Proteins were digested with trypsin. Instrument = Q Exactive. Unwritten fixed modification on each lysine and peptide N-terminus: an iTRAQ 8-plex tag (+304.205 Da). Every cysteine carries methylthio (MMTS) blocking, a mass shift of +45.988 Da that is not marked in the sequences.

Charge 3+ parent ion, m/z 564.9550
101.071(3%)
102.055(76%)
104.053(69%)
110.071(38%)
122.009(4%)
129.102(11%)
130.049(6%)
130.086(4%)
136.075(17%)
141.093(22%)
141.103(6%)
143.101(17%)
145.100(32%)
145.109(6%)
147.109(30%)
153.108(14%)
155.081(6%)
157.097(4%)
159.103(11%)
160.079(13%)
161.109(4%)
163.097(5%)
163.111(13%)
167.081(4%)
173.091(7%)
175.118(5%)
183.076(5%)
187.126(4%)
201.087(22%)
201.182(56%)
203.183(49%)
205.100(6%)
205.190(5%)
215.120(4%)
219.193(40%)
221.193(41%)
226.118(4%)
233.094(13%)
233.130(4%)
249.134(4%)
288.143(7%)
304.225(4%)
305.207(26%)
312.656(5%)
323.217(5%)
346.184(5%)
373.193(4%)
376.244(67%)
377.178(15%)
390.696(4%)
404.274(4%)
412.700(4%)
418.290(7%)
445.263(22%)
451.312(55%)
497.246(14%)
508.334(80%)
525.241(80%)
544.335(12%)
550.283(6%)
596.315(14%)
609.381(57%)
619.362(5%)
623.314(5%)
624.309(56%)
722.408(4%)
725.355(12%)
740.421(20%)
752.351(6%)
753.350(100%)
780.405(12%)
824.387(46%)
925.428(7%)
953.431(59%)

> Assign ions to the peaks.
y1 +K = 451.312; y2 +G = 508.334; y3 +T = 609.381; y4 +M = 740.421; b1 +A = 376.244; b2 +C = 525.241; b3 +V = 624.309; b4 +E = 753.350; b5 +A = 824.387; b6 +E = 953.431; y4-H2O = 722.408; a2 = 497.246; a3 = 596.315; a4 = 725.355; a6 = 925.428; int EA-CO = 173.091; int EA-H2O = 183.076; int EA = 201.087; int MT-CO = 205.100; int MT = 233.094; imm. E = 102.055; imm. M = 104.053; tag ion = 305.207

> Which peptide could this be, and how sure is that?
ACVEAEMTGK
ID confidence: 0.99

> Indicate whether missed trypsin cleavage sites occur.
It has none.

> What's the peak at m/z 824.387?
m/z 824.387 represents b5, namely the first 5 residues (ACVEA), charge 1+.

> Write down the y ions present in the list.
y1, y2, y3 and y4.